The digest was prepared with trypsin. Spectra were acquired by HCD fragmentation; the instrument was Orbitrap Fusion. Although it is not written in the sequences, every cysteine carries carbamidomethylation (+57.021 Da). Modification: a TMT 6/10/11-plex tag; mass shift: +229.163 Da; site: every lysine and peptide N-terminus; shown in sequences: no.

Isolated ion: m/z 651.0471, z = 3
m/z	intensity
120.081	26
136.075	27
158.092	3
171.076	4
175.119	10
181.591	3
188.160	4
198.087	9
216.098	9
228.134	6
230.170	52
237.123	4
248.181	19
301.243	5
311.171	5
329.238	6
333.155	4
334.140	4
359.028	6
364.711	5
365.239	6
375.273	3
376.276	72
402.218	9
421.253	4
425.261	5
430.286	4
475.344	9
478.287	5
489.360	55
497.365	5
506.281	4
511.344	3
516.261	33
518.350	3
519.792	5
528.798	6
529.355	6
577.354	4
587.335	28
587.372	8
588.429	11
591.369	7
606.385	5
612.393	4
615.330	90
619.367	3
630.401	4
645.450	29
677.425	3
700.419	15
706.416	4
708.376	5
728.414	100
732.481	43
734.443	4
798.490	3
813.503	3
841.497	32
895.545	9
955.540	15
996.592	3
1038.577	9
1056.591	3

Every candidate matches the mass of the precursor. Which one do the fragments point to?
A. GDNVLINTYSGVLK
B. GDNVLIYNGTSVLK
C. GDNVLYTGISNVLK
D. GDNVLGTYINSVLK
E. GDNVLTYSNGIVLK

Answer: A
Ion matches (b and y): 14 for A, 8 for B, 7 for C, 7 for D and 7 for E.

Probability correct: 0.99
Annotation:
- imm. Y, 136.08
- int NT-H2O, 198.09
- int NT, 216.10
- int IN, 228.13
- intact tag, 230.17
- y1, 376.28
- b2, 402.22
- y2, 489.36
- b3, 516.26
- a4, 587.34
- y3, 588.43
- b4, 615.33
- y4, 645.45
- a5, 700.42
- b5, 728.41
- y5, 732.48
- a6, 813.50
- b6, 841.50
- y6, 895.55
- b7, 955.54
- y7, 996.59
- b8-H2O, 1038.58
- b8, 1056.59